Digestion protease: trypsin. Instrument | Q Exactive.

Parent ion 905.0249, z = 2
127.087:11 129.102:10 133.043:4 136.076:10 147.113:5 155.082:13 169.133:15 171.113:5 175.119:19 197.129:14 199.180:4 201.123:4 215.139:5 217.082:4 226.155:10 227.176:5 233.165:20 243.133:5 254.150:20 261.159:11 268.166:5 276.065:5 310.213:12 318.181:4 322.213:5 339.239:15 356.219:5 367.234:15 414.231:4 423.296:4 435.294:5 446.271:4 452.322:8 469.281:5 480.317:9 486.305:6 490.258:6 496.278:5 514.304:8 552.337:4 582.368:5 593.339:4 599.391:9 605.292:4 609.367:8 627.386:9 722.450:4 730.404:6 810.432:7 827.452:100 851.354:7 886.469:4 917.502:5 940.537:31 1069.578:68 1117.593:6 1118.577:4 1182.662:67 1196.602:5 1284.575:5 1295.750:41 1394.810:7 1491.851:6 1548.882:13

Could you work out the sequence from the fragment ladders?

In neutral form, the 2+ precursor at m/z 905.0249 has a mass of 1808.035 Da.

y series, C-terminal residue first, counted from water plus a proton (19.018):
y1 175.119: +156.101 = R
y(n) 446.271: +271.152 = a gap that this step does not resolve
y(n) 593.339: +147.068 = F
y(n) 730.404: +137.065 = H
y(n) 827.452: +97.048 = P
y(n) 940.537: +113.085 = L/I
y(n) 1069.578: +129.041 = E
y(n) 1182.662: +113.084 = L/I
y(n) 1295.750: +113.088 = L/I
y(n) 1394.810: +99.060 = V
y(n) 1491.851: +97.041 = P
y(n) 1548.882: +57.031 = G
Taking the last y ion from MH+ leaves 260.16 = possibly F + L/I (order not shown)

Here is the b series, read from the N-terminus and starting from a proton (1.007):
b2 261.159: +260.152 = possibly F + L/I (order not shown)
b3 318.181: +57.022 = G
b5 514.304: +196.123 = possibly P + V (order not shown)
b6 627.386: +113.082 = L/I

These singly charged ions give only part of the sequence: <gap 260.152>GPVLLELPHF<gap 271.152>R. I and L are not distinguished.

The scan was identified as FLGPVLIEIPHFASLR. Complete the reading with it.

Gap 260.152 -> FL (260.152)
Gap 271.152 -> ASL (271.153)
Its calculated mass is 1808.035 Da, and the precursor gives 1808.035.

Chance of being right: 99%
Annotated peaks: 127.09 = internal GP-CO, 155.08 = internal GP, 169.13 = internal PV-CO, 171.11 = internal LG, 175.12 = y1, 197.13 = internal PV, 199.18 = internal LI-CO, 201.12 = internal SL, 215.14 = internal IE-CO, 227.18 = internal LI, 233.17 = a2, 243.13 = internal IE, 254.15 = internal GPV, 261.16 = b2, 268.17 = internal LGP, 310.21 = internal PVL, 318.18 = b3, 356.22 = internal LIE, 367.23 = internal LGPV, 423.30 = internal PVLI, 446.27 = y4, 486.31 = a5, 514.30 = b5, 552.34 = internal PVLIE, 593.34 = y5, 599.39 = a6, 627.39 = b6, 730.40 = y6, 810.43 = y7-NH3, 827.45 = y7, 940.54 = y8, 1069.58 = y9, 1182.66 = y10, 1295.75 = y11, 1394.81 = y12, 1491.85 = y13, 1548.88 = y14